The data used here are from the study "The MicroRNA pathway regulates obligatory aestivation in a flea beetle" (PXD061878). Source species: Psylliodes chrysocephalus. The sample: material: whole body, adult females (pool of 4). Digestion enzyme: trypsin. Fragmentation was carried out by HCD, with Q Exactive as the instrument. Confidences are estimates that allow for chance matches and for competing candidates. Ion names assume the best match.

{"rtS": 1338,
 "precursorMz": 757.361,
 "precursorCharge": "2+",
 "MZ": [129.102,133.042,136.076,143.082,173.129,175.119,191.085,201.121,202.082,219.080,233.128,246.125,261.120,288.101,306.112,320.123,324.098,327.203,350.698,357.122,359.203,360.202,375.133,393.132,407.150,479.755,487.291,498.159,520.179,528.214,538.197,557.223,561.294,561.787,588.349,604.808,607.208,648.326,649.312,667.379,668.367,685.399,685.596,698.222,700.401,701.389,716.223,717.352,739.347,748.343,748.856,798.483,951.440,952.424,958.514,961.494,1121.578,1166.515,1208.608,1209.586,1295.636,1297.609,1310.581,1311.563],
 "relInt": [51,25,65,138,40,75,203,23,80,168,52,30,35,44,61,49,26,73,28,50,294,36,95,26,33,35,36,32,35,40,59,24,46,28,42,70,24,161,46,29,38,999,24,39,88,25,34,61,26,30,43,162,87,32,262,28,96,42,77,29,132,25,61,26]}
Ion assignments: Imm-C(cam) 133.042, Imm-Y 136.076, y1 175.119, a2 191.085, b2 219.080, b3-18 288.101, b3 306.112, PTK internal 327.203, y3 359.203, b4-18 375.133, b5-18 538.197, y9^2+ 561.294, y5 588.349, y10^2+ 604.808, y11^2+ 648.326, y6-17 668.367, y6 685.399, b6-18 698.222, y7 798.483, y8 958.514, y9 1121.578, y10 1208.608, y11 1295.636
Ranking:
1. SMSSYC(+57.02)IPTKPSR - 99%
Calculated monoisotopic mass: 1512.7065 Da | Matched intensity: 66% | Bond coverage: 9 of 12 | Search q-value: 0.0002 | Organism: Psylliodes chrysocephalus | Neutral mass: 1512.707 Da | Order not shown by the fragments: S1-M2, T9-K10, P11-S12